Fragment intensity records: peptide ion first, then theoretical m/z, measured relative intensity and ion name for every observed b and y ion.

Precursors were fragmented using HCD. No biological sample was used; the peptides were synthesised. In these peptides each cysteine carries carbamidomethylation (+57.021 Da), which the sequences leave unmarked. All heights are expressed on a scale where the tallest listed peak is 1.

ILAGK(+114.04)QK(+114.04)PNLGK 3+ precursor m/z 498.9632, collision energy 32
147.113, 0.28 y1
204.134, 0.31 y2
227.175, 0.23 b2
317.218, 0.11 y3
431.261, 0.05 y4
484.288, 0.03 b7++
528.314, 1.00 y5
570.828, 0.23 y8++
599.339, 0.34 y9++
634.857, 0.57 y10++
691.399, 0.24 y11++
770.452, 0.24 y6
898.510, 0.16 y7

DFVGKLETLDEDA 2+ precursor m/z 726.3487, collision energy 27
205.082, 0.51 y2
263.103, 1.00 b2
334.124, 0.10 y3
362.171, 0.17 b3
419.193, 0.05 b4
449.151, 0.13 y4
547.287, 0.04 b5
559.790, 0.04 b10++
562.235, 0.04 y5
595.301, 0.07 y11++
660.372, 0.15 b6
663.283, 0.09 y6
789.414, 0.24 b7
890.462, 0.14 b8
905.410, 0.02 y8
1003.546, 0.22 b9
1090.526, 0.35 y10
1118.573, 0.22 b10
1189.595, 0.14 y11
1247.615, 0.12 b11

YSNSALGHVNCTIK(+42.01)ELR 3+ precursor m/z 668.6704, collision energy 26
175.119, 0.12 y1
251.103, 0.41 b2
288.203, 0.14 y2
350.721, 0.04 y5++
365.146, 0.04 b3
417.246, 0.06 y3
587.351, 0.36 y4
656.346, 0.28 y10++
684.856, 0.42 y11++
700.435, 0.16 y5
741.398, 0.43 y12++
776.917, 0.49 y13++
801.483, 0.12 y6
820.433, 0.44 y14++
877.454, 1.00 y15++
920.970, 0.60 y16++
961.514, 0.04 y7
1075.556, 0.27 y8
1174.625, 0.12 y9

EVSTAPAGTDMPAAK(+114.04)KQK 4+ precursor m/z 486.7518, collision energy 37
138.089, 0.04 y2++
147.113, 0.16 y1
229.118, 0.11 b2
275.171, 0.10 y2
403.266, 0.12 y3
442.769, 0.75 y7++
488.235, 0.14 b5
508.289, 0.17 y8++
565.803, 0.11 y9++
585.288, 0.04 b6
616.327, 0.07 y10++
644.838, 0.19 y11++
645.404, 0.07 y4
680.356, 0.15 y12++
716.441, 0.22 y5
728.882, 0.06 y13++
787.478, 0.28 y6
884.531, 1.00 y7
1015.572, 0.11 y8
1130.599, 0.08 y9

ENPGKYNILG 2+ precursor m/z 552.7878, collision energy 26
189.123, 0.29 y2
244.093, 0.33 b2
431.245, 0.50 y8++
458.730, 0.12 b8++
764.430, 0.07 y7
803.368, 0.08 b7
861.483, 1.00 y8
916.452, 0.33 b8

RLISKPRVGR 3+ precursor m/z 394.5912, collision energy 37
175.119, 0.88 y1
232.140, 0.19 y2
270.192, 0.29 b2
292.685, 0.18 y5++
331.209, 0.62 y3
356.732, 0.11 y6++
400.248, 0.41 y7++
456.791, 0.60 y8++
470.309, 0.42 b4
504.327, 0.11 b9++
513.333, 1.00 y9++
584.363, 0.18 y5
598.404, 0.43 b5
799.490, 0.13 y7

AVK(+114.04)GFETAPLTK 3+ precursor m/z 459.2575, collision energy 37
147.113, 0.16 y1
171.113, 0.12 b2
229.652, 0.20 y4++
248.160, 0.59 y2
361.245, 0.19 y3
413.251, 0.09 b3
458.297, 1.00 y4
470.272, 0.02 b4
529.334, 0.18 y5
617.341, 0.05 b5
630.382, 0.21 y6
746.383, 0.05 b6
759.425, 0.06 y7
847.431, 0.01 b7
906.493, 0.01 y8
963.515, 0.05 y9

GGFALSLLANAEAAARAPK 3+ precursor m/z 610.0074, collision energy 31
147.113, 0.01 y1
244.166, 0.12 y2
262.119, 0.45 b3
315.203, 0.05 y3
333.156, 0.31 b4
442.751, 0.03 y9++
446.240, 0.05 b5
471.304, 0.04 y4
499.773, 0.09 y10++
535.291, 0.22 y11++
542.341, 0.08 y5
591.833, 0.33 y12++
613.378, 0.10 y6
648.375, 0.25 y13++
684.415, 0.20 y7
691.891, 1.00 y14++
748.433, 0.66 y15++
783.952, 0.37 y16++
813.458, 0.21 y8
857.486, 0.02 y17++
884.495, 0.14 y9
998.538, 0.20 y10
1069.575, 0.21 y11
1182.659, 0.06 y12

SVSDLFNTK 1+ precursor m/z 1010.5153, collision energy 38
147.113, 0.40 y1
187.108, 1.00 b2
248.160, 0.44 y2
362.203, 0.43 y3
389.167, 0.57 b4
509.272, 0.24 y4